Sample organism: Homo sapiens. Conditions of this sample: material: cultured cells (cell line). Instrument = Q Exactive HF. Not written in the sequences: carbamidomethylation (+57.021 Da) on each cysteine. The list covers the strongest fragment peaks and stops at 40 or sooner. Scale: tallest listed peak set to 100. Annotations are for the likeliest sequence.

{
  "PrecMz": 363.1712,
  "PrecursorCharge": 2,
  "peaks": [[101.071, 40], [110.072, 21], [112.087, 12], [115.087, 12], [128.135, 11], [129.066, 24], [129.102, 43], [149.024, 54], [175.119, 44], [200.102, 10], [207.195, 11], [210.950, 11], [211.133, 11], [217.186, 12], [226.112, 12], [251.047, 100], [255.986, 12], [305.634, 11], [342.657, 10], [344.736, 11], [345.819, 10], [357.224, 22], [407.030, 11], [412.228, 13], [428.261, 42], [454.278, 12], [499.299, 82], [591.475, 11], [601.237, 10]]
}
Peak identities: a2 (101.071); imm. R-NH3 (112.087); b2 (129.066); y1 (175.119); b3 (200.102); y3-H3PO4 (357.224); y4-H3PO4 (428.261); y5-H3PO4 (499.299)
ID: GAAAS[Phospho]LR
Match confidence: 0.99
Modifications: phosphorylation on S5
Formula: C26H49N10O12P
Calculated mass: 724.3269 Da
Precursor mass error: +1.3 ppm
Matched intensity: 40%
Backbone bonds with an ion: 3 of 6
Protein match: Probable E3 ubiquitin-protein ligase IRF2BPL (IRF2BPL, Q9H1B7)
Organism: Homo sapiens
Observed mass: 724.328 Da